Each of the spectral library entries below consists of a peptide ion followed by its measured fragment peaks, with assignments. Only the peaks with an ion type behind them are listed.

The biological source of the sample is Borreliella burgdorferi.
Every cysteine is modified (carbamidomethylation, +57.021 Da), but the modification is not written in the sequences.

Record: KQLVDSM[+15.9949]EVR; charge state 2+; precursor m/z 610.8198
86.097 17% imm. L/I; 101.071 8% imm. Q; 101.107 8% a1; 175.119 15% y1; 239.151 21% b2-H2O; 240.135 26% b2-NH3; 257.161 15% b2; 274.188 25% y2; 284.161 5% b5-NH3++; 352.235 6% b3-H2O
353.219 6% b3-NH3; 370.246 11% b3; 469.315 5% b4; 537.767 5% y9-H2O++; 573.301 34% y5-CH4SO; 578.821 25% precursor-CH4SO++; 602.309 6% precursor-NH3++; 637.299 20% y5; 688.328 26% y6-CH4SO; 752.327 29% y6
787.397 43% y7-CH4SO; 851.395 35% y7; 883.458 5% b8-CH4SO; 900.481 100% y8-CH4SO; 947.458 4% b8; 964.479 54% y8; 1028.540 46% y9-CH4SO; 1074.526 5% y9-H2O; 1075.513 9% y9-NH3; 1092.538 21% y9
Conf.: 0.99